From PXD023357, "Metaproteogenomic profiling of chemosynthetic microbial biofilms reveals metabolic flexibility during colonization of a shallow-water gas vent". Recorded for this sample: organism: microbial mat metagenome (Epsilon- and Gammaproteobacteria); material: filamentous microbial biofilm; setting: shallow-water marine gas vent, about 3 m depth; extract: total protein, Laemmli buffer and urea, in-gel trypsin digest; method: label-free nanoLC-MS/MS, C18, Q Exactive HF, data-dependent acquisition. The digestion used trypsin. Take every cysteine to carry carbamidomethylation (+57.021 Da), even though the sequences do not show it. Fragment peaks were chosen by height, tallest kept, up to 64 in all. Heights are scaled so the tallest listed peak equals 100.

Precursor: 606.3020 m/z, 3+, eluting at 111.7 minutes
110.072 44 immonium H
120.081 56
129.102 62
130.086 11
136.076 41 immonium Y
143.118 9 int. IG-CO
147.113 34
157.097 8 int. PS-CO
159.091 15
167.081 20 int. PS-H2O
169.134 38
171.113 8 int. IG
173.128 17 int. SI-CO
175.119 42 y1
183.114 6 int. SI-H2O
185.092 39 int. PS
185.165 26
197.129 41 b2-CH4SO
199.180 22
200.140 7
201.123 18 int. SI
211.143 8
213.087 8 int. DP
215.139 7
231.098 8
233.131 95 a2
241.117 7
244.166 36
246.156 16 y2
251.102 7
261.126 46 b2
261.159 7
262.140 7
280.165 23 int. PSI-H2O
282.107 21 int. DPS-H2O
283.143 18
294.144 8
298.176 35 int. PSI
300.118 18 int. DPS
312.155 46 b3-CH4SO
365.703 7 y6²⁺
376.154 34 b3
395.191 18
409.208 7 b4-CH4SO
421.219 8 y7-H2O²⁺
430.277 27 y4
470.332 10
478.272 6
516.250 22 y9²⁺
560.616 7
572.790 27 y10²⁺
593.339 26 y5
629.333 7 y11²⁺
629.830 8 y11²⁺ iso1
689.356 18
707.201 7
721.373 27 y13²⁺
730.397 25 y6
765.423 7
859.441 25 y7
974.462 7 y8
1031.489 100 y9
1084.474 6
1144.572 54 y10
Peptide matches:
  M(+15.99)LDPSIIGDEHYAIAR [near certain]
Mods: oxidation on M1 | Calculated monoisotopic mass: 1815.8825 Da | Precursor error: +0.9 ppm | Explained intensity: 69% | Measured neutral mass: 1815.884 Da